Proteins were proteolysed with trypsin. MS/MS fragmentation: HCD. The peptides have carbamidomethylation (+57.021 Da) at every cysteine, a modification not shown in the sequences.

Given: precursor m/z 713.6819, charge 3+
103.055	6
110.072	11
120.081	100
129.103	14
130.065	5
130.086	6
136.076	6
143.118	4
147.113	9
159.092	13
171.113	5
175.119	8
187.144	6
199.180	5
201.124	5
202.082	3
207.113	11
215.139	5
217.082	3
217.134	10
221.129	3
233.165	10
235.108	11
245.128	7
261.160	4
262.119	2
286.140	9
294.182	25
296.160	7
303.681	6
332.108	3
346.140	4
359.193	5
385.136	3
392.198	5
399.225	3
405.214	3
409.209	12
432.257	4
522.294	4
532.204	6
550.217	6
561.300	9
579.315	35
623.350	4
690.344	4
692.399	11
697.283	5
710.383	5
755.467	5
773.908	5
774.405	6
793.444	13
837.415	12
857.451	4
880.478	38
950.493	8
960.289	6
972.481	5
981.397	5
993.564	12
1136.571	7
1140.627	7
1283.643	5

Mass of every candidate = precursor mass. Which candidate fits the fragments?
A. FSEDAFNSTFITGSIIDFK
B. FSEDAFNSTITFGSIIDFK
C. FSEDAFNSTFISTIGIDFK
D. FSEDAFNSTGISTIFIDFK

Answer: C
A count of matched b and y ions gives 10 for A, 8 for B, 13 for C and 8 for D.

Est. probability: 99%
Assigned peaks:
imm(F)	120.08
y(1)-H2O	129.10
y(1)-NH3	130.09
int. IG-CO	143.12
y(1)	147.11
int. IG	171.11
int. TI-CO	187.14
int. IS	201.12
int. NS	202.08
a(2)	207.11
int. TI	215.14
int. SE	217.08
int. FI-CO	233.17
b(2)	235.11
int. FI	261.16
int. FN	262.12
int. GID	286.14
y(2)	294.18
int. SED	332.11
b(3)-H2O	346.14
int. STIG	359.19
int. IGID	399.23
y(3)	409.21
y(4)	522.29
b(5)-H2O	532.20
b(5)	550.22
y(5)-H2O	561.30
y(5)	579.32
y(6)	692.40
b(6)	697.28
y(7)	793.44
y(8)	880.48
b(9)-H2O	981.40
y(9)	993.56
y(10)	1140.63